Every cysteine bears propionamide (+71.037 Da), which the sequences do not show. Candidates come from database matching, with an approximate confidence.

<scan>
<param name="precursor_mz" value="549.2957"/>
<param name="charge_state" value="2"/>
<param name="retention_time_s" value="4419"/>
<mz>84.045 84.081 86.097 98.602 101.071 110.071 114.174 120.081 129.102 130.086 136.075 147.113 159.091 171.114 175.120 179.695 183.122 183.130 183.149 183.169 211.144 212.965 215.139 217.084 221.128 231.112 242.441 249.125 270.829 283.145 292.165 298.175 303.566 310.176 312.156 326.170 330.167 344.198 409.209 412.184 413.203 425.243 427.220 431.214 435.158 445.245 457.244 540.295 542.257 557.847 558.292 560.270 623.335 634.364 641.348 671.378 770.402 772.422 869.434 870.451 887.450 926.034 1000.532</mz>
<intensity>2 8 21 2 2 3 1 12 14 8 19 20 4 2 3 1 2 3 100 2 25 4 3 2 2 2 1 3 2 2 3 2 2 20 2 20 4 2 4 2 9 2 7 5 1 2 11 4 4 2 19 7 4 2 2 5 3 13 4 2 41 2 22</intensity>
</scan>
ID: PLDTITFYK
Conf.: 0.99
Cleavages seen: 8 of 8
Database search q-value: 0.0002
Species: Bos taurus
Measured neutral mass: 1096.577 Da
Cleavage: one end was not made by the enzyme
Order not fixed by the main ion series: none
Interpreted peaks: 84.081 Imm-K-NH3, 86.097 Imm-L/I, 120.081 Imm-F, 129.102 y1-H2O, 130.086 y1-NH3, 136.075 Imm-Y, 147.113 y1, 183.149 a2, 211.144 b2, 215.139 int. TI, 217.084 int. DT, 221.128 int. TF-CO, 231.112 int. TF-H2O, 249.125 int. TF, 292.165 y2-H2O, 298.175 a3, 310.176 y2, 312.156 int. LDT-H2O, 326.170 b3, 330.167 int. LDT, 409.209 b4-H2O, 412.184 int. TFY, 427.220 b4, 431.214 int. DTIT, 457.244 y3, 558.292 y4, 623.335 b6-H2O, 641.348 b6, 671.378 y5, 770.402 b7-H2O, 772.422 y6, 869.434 y7-H2O, 887.450 y7, 1000.532 y8

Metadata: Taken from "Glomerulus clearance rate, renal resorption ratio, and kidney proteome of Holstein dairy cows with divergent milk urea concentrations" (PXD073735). The sample was obtained from Bos taurus. Sample details: strain: German Holstein; material: kidney cortex and medulla; medium: total mixed ration, 15% crude protein. Digestion of the proteins employed trypsin. The experiment used Q Exactive HF as its mass spectrometer.